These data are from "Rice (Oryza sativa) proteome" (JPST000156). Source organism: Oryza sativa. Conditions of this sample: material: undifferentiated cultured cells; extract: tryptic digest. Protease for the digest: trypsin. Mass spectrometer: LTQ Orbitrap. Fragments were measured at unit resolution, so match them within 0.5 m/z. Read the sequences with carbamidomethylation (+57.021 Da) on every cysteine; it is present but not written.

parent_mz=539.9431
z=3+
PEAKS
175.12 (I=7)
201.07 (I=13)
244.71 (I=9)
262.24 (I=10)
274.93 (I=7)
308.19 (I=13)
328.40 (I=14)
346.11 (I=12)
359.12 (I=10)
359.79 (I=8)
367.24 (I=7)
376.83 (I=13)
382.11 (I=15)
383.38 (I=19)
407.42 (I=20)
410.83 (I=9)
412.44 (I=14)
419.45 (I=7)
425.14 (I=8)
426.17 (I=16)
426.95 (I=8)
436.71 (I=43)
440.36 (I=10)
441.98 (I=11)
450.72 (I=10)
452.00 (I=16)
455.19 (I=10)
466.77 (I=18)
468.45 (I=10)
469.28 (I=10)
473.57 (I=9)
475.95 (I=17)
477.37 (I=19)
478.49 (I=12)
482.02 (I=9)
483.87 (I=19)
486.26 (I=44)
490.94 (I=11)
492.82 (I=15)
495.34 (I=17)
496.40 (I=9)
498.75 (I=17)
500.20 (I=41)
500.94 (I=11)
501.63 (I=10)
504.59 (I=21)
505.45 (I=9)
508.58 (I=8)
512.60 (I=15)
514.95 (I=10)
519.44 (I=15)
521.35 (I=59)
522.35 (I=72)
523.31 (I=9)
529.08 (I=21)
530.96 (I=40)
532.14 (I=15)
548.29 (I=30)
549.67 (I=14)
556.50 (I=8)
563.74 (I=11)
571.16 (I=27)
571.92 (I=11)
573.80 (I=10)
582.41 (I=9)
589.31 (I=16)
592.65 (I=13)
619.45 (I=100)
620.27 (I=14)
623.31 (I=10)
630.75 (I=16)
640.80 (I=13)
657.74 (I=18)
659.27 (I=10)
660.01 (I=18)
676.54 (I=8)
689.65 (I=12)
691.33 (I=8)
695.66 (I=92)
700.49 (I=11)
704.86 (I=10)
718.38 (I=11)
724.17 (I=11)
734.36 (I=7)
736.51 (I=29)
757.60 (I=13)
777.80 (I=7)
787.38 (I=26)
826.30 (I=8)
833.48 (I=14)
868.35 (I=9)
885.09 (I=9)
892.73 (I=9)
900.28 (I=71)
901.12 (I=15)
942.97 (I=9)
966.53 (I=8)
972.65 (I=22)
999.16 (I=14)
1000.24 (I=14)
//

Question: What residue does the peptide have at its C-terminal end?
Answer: Residue: lysine (K).

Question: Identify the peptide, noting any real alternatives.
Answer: DIEDADKLVAAMQAK
Probability correct: 99%
Other candidates: none in contention

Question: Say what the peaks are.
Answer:
201.07 → a2 or y2-NH3
274.93 → y5^2
346.11 → y3
359.79 → y7^2
450.72 → b8^2
455.19 → b4-H2O
477.37 → y4
500.20 → b9^2
548.29 → y5
619.45 → y6
620.27 → y6+i
659.27 → b6
695.66 → y13^2
718.38 → y7
736.51 → b14^2
787.38 → b7
900.28 → b8
901.12 → b8+i